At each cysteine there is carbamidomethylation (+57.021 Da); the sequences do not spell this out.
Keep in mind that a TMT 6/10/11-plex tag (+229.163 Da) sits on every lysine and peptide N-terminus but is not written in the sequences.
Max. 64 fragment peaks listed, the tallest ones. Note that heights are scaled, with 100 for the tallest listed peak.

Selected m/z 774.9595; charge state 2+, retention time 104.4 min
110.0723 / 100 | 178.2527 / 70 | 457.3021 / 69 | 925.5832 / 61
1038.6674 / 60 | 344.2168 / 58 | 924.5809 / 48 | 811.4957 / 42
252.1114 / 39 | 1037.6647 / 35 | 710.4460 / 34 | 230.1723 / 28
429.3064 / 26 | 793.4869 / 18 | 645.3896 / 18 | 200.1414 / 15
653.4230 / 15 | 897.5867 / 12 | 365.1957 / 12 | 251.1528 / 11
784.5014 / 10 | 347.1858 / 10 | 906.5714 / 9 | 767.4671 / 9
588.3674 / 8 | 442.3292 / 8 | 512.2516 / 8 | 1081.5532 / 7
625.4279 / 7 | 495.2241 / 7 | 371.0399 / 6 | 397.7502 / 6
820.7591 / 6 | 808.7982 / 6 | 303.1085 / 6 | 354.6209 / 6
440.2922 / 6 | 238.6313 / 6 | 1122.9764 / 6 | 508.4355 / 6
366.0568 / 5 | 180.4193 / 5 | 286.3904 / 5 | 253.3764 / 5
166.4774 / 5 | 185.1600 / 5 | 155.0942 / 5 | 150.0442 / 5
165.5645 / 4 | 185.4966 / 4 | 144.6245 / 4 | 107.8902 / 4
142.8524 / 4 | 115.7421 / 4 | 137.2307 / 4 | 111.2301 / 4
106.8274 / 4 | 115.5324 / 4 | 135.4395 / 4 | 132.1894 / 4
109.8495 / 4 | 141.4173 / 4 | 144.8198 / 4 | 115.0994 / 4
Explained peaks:
110.0723: imm. H
457.3021: b2
344.2168: b1
924.5809: b7
811.4957: b6
252.1114: int HN
1037.6647: b8
710.4460: b5
230.1723: intact tag
429.3064: a2
793.4869: b6-H2O
653.4230: b4
365.1957: int LHN
251.1528: int LH
906.5714: b7-H2O
512.2516: y4
625.4279: a4
495.2241: y4-NH3
Ranked matches:
1. NIPVGTLLHNIE: 99%
Modified residues: only the fixed ones
Formula: C67[13C]4H118N17[15N]O20
Matched intensity: 56%
Backbone bonds with an ion: 7 of 11
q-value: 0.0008
Source protein: Large ribosomal subunit protein uL2 (rplB, B8G1W9)
Protein's organism: Desulfitobacterium hafniense
Termini: one end was not made by the enzyme

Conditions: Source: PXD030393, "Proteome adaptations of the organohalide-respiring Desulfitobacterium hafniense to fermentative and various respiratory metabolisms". The sample analysed here came from Desulfitobacterium hafniense DCB-2. Sample conditions: strain: DCB-2; material: cells; extract: OFF-Gel peptide fraction; fraction: 05. Enzyme: trypsin. The peptide ions were fragmented by HCD; the mass spectrometer was Orbitrap Fusion Lumos.